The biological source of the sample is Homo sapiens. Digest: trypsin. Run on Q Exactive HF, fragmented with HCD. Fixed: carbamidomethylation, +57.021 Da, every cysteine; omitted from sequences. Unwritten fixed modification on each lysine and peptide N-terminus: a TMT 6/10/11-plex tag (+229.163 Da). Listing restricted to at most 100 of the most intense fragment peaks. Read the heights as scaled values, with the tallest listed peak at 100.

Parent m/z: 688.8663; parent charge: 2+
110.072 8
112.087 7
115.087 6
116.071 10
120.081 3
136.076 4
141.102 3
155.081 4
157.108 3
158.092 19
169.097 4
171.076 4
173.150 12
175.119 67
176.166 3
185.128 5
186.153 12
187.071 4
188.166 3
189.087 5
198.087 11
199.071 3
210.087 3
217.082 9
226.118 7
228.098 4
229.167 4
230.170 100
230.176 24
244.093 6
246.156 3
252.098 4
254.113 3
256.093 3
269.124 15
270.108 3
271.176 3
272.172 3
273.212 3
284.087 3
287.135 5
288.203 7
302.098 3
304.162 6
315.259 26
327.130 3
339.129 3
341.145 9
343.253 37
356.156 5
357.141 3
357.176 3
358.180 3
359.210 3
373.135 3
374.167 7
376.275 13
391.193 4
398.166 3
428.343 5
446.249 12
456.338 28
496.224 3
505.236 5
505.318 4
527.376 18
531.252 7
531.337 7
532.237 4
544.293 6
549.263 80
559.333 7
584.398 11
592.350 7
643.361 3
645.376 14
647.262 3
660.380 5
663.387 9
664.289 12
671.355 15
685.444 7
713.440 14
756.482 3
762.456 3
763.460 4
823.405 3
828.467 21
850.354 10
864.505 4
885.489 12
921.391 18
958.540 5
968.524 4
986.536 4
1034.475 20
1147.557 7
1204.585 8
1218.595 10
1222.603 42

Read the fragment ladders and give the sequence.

Converting the precursor at m/z 688.8663 (2+) to neutral mass gives 1375.718 Da.

With water plus a proton (19.018) as the starting point, the y ladder from the C-terminus reads:
y1 175.119: +156.101 = R
y2 304.162: +129.043 = E
y3 391.193: +87.031 = S
y5 549.263: +158.070 = maybe A + S, or G + T; order not shown
y6 664.289: +115.026 = D
y? 850.354: +186.065 = maybe W, or A + D, or E + G; order not shown
y? 921.391: +71.037 = A
y? 1034.475: +113.084 = L/I
Delta (MH+ - last y): 342.25 = L/I with the terminal +229.16

In the b series, reading runs from the N-terminus and begins at a proton (1.007):
b1 343.253: +342.246 = L/I with the terminal +229.16
b2 456.338: +113.085 = L/I
b3 527.376: +71.038 = A
b4 584.398: +57.022 = G
b5 713.440: +129.042 = E
b6 828.467: +115.027 = D
b7 885.489: +57.022 = G
b8 986.536: +101.047 = T
Subtract the last b ion from the whole peptide (MH+, less water): 372.18 = a gap, left open

The matched peptide reads LLAGEDGTSER and has a calculated mass of 1375.715 Da. The masses do not tell L from I, so that choice is not read from the ladders.

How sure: 0.99
Assignments:
* 175.119 = y1
* 304.162 = y2
* 391.193 = y3
* 549.263 = y5
* 664.289 = y6
* 850.354 = y8
* 921.391 = y9
* 1034.475 = y10
* 343.253 = b1
* 456.338 = b2
* 527.376 = b3
* 584.398 = b4
* 713.440 = b5
* 828.467 = b6
* 885.489 = b7
* 986.536 = b8
* 157.108 = y1-18
* 158.092 = y1-17
* 287.135 = y2-17
* 374.167 = y3-17
* 531.252 = y5-18
* 532.237 = y5-17
* 647.262 = y6-17
* 968.524 = b8-18
* 315.259 = a1
* 428.343 = a2
* 685.444 = a5
* 958.540 = a8
* 171.076 = int TS-18
* 185.128 = int LA
* 187.071 = int GE
* 189.087 = int TS
* 199.071 = int SE-18
* 217.082 = int SE
* 284.087 = int GED-18
* 302.098 = int GED
* 373.135 = int AGED
* 112.087 = imm. R-17
* 230.170 = whole tag